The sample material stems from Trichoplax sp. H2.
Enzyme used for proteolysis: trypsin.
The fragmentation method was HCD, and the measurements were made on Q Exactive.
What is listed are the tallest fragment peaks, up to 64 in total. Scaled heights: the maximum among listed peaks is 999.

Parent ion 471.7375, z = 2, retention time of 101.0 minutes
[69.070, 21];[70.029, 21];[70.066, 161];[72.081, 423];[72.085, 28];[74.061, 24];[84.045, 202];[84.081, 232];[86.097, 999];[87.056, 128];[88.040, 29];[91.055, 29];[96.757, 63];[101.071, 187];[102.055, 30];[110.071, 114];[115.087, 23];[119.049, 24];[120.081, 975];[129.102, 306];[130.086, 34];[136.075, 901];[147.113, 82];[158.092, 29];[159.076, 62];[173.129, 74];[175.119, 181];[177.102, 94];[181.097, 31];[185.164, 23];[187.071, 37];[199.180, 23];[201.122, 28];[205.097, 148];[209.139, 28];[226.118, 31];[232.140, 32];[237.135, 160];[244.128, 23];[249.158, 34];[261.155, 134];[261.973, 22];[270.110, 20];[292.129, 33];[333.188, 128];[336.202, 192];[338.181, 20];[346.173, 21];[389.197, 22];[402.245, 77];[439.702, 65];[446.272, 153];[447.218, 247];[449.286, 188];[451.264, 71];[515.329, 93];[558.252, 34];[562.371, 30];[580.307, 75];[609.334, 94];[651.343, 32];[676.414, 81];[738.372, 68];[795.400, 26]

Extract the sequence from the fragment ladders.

Precursor m/z 471.7375 at 2+ works out to 941.460 Da neutral mass.

Stepping through the y ions from the C-terminus, beginning from water plus a proton (19.018):
y1 175.119: +156.101 = R
y2 338.181: +163.062 = Y
y3 451.264: +113.083 = L/I
y4 580.307: +129.043 = E
y5 651.343: +71.036 = A
y6 738.372: +87.029 = S
y7 795.400: +57.028 = G
Subtract the last y ion from the whole peptide (MH+): 147.07 = F

Reading the b ions from the N-terminus, with a proton (1.007) as the start:
b2 205.097: +204.090 = tentatively F + G, order unknown
b3 292.129: +87.032 = S

The peptide in the match is FGSAEIYR, at 941.461 Da by calculation. The steps do not tell L from I, so the letters chosen there are not shown by the ladders.

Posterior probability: 99%
Fragment matches: 84.045 E-H2O immonium, 86.097 L/I immonium, 102.055 E immonium, 120.081 F immonium, 136.075 Y immonium, 158.092 y1-NH3, 159.076 internal SA, 175.119 y1, 177.102 a2, 205.097 b2, 292.129 b3, 338.181 y2, 389.197 y7-H2O(2+), 451.264 y3, 580.307 y4, 651.343 y5, 738.372 y6, 795.400 y7